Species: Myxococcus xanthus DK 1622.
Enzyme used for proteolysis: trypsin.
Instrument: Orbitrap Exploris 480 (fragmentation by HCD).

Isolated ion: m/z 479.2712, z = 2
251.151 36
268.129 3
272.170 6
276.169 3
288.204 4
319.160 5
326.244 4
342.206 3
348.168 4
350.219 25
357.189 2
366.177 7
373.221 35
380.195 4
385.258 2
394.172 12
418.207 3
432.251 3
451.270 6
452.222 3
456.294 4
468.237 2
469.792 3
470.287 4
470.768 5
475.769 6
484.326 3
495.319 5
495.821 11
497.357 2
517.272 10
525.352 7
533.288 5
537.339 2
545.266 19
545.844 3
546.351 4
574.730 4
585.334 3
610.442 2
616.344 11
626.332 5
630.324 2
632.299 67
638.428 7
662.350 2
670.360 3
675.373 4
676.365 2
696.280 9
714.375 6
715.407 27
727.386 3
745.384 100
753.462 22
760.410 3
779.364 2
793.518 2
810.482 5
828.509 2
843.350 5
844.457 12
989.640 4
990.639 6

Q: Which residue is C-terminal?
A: The residue is proline (P).

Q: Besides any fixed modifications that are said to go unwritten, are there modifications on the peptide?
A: Modifications to report: none.

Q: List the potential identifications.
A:
- LVISGDTRP, 99%

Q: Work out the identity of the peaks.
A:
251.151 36 n/a
268.129 3 n/a
272.170 6 y2
276.169 3 n/a
288.204 4 n/a
319.160 5 n/a
326.244 4 b3
342.206 3 n/a
348.168 4 n/a
350.219 25 n/a
357.189 2 n/a
366.177 7 n/a
373.221 35 y3
380.195 4 n/a
385.258 2 n/a
394.172 12 n/a
418.207 3 n/a
432.251 3 n/a
451.270 6 n/a
452.222 3 n/a
456.294 4 n/a
468.237 2 n/a
469.792 3 n/a
470.287 4 n/a
470.768 5 parent-NH3^2+
475.769 6 n/a
484.326 3 n/a
495.319 5 n/a
495.821 11 n/a
497.357 2 n/a
517.272 10 n/a
525.352 7 n/a
533.288 5 n/a
537.339 2 n/a
545.266 19 y5
545.844 3 n/a
546.351 4 n/a
574.730 4 n/a
585.334 3 b6
610.442 2 n/a
616.344 11 n/a
626.332 5 n/a
630.324 2 n/a
632.299 67 y6
638.428 7 n/a
662.350 2 n/a
670.360 3 n/a
675.373 4 n/a
676.365 2 n/a
696.280 9 n/a
714.375 6 n/a
715.407 27 n/a
727.386 3 y7-H2O
745.384 100 y7
753.462 22 n/a
760.410 3 n/a
779.364 2 n/a
793.518 2 n/a
810.482 5 n/a
828.509 2 n/a
843.350 5 n/a
844.457 12 y8
989.640 4 n/a
990.639 6 n/a